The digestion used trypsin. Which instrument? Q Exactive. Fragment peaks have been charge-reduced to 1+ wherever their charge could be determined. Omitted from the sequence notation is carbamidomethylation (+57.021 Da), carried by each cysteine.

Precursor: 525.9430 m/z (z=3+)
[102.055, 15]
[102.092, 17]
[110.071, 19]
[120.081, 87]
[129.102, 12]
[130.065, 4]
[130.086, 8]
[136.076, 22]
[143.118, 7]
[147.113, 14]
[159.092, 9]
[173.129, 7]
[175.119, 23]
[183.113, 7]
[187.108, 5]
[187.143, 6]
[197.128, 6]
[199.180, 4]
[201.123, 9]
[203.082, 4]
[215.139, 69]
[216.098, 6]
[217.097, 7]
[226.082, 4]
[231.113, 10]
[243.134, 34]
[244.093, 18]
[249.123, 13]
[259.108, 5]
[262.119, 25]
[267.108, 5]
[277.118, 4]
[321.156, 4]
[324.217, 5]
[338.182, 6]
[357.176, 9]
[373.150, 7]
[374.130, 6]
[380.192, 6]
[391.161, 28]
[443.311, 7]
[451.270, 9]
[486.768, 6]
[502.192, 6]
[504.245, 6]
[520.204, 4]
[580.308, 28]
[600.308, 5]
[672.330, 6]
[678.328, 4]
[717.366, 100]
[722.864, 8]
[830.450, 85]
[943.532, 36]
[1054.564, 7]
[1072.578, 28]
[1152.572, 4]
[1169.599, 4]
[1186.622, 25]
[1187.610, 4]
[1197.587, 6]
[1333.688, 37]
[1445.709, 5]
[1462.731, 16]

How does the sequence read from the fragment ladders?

The precursor has m/z 525.9430 and charge 3+, which gives a neutral mass of 1574.807 Da.

y ladder, starting at 19.018 for water plus a proton, read from the C-terminus:
y1 175.119: +156.101 = R
y2 338.182: +163.063 = Y
y3 451.270: +113.088 = L/I
y4 580.308: +129.038 = E
y5 717.366: +137.058 = H
y6 830.450: +113.084 = L/I
y7 943.532: +113.082 = L/I
y8 1072.578: +129.046 = E
y9 1186.622: +114.044 = N
y10 1333.688: +147.066 = F
y11 1462.731: +129.043 = E
Gap from the last y ion to MH+: 113.08 = L/I

b ions, from the N-terminus, starting at a proton (1.007):
b2 243.134: +242.127 = tentatively E + L/I, or K + N, order unknown
b4 504.245: +261.111 = tentatively F + N, order unknown

The matched peptide is IEFNEIIHEIYR, calculated mass 1574.809 Da. The steps do not tell L from I, so the letters chosen there are not shown by the ladders.

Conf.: 99%
Peak annotations: 175.12 = y1, 338.18 = y2, 451.27 = y3, 580.31 = y4, 717.37 = y5, 830.45 = y6, 943.53 = y7, 1072.58 = y8, 1186.62 = y9, 1333.69 = y10, 1462.73 = y11, 243.13 = b2, 504.25 = b4, 321.16 = y2-17, 1054.56 = y8-18, 1169.60 = y9-17, 1445.71 = y11-17, 722.86 = y11-18^2, 215.14 = a2, 216.10 = NE-28 internal, 226.08 = NE-18 internal, 244.09 = NE internal, 249.12 = EF-28 internal, 259.11 = EF-18 internal, 262.12 = FN internal, 267.11 = HE internal, 277.12 = EF internal, 357.18 = NEI internal, 373.15 = EFN-18 internal, 380.19 = IHE internal, 391.16 = EFN internal, 520.20 = EFNE internal, 102.06 = immonium E, 110.07 = immonium H, 120.08 = immonium F, 136.08 = immonium Y